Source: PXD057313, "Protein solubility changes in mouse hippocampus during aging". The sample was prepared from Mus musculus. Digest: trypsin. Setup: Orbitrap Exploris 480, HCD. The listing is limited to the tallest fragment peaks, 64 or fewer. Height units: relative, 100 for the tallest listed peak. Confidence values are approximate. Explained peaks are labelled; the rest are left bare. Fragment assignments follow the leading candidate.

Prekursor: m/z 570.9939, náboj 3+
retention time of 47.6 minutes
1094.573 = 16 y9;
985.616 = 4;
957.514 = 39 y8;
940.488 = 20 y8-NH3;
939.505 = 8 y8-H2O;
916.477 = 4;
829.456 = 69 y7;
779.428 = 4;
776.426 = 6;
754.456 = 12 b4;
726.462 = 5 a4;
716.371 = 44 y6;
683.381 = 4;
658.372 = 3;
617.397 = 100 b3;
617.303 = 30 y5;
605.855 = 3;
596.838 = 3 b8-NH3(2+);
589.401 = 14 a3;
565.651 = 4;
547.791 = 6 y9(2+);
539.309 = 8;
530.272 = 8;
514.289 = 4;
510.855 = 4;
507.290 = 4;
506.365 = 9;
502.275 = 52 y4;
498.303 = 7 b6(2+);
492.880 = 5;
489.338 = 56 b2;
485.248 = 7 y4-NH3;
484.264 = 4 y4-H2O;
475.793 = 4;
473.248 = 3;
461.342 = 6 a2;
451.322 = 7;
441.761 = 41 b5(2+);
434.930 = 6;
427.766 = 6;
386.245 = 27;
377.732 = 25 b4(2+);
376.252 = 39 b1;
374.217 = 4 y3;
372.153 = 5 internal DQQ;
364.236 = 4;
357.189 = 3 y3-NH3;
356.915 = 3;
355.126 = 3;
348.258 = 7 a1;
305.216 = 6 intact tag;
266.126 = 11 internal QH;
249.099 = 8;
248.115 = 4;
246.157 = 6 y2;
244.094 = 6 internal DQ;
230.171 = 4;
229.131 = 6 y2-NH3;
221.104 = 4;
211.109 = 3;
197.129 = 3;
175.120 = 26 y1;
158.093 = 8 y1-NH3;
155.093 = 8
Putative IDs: {"[+304.2071]-ALQHQLVDQQAR": 0.99}
PTMs: a TMTpro tag on the N-terminus
Chemical formula: C67[13C]7H124N22[15N]2O22
Theoretical neutral mass: 1709.9498 Da
Precursor error: +5.9 ppm
Intensity explained: 80%
Cleavages seen: 11 of 11
From protein: UPF0500 protein C1orf216 homolog (Q8BP99)
Location: 187-198